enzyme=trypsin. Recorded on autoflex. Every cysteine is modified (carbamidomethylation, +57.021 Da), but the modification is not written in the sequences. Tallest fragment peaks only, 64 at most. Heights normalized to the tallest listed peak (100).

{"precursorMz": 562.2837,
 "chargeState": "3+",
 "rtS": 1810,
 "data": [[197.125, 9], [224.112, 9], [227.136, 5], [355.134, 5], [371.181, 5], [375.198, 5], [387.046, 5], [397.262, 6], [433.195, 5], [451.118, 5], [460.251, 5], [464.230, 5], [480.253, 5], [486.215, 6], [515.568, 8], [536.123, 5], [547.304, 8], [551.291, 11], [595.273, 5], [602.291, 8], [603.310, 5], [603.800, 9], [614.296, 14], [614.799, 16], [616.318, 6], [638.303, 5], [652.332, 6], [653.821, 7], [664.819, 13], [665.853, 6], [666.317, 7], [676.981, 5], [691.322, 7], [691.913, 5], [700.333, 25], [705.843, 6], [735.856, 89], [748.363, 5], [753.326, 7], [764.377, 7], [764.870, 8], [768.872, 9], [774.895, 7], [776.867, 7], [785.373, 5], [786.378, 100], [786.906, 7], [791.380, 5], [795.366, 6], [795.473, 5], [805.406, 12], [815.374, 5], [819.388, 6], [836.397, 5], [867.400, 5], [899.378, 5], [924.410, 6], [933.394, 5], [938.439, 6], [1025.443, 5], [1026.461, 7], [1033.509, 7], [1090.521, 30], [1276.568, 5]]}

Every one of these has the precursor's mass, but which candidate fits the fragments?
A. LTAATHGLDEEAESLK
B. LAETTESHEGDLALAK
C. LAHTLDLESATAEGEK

A, which is LTAATHGLDEEAESLK. For the b and y ions, the match counts are 10 for A, 1 for B and 1 for C.

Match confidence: confident, 99%
Peak labels:
547.304 → y5
805.406 → y7
1033.509 → y9
1090.521 → y10
614.296 → y11^2
664.819 → y12^2
700.333 → y13^2
735.856 → y14^2
786.378 → y15^2
652.332 → b7
691.322 → y13-H2O^2
197.125 → b2-H2O
614.799 → y11^2 isotope